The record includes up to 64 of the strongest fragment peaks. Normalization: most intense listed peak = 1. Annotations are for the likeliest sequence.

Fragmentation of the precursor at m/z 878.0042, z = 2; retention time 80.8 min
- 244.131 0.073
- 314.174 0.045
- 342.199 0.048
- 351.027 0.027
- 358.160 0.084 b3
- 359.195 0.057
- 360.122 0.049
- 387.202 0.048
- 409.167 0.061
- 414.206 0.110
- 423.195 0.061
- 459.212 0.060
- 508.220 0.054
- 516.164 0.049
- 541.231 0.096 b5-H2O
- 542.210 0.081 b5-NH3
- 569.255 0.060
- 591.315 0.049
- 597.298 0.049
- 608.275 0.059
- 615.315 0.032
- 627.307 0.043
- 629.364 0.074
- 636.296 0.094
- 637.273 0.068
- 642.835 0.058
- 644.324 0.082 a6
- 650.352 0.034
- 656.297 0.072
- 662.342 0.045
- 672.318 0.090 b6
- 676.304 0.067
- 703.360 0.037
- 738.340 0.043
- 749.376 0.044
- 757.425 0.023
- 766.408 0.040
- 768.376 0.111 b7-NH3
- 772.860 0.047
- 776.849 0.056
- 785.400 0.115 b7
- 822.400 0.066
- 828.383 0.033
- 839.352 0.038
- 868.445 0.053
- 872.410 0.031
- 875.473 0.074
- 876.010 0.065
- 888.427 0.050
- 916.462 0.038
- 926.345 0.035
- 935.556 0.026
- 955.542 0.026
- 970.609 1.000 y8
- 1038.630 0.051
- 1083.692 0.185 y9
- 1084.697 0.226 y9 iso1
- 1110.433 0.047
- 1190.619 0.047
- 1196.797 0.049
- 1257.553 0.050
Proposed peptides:
1. EDLNSILPYLPLVIR | very likely, 90%
Modified residues: none | Elemental formula: C82H135N19O23 | Calculated monoisotopic mass: 1753.9978 Da | Precursor mass error: -2.3 ppm | Explained intensity: 44% | Bond coverage: 3 of 14 | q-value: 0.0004 | Neutral mass: 1753.994 Da | Residues whose order the peaks leave open: E1-L3, N4-I6, P8-R15

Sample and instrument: The sample was prepared from Arabidopsis thaliana. Conditions of this sample: extract: IgG bead affinity purification, in-gel tryptic digest. The protein sample was treated with trypsin for digestion. The peptides were measured on maXis.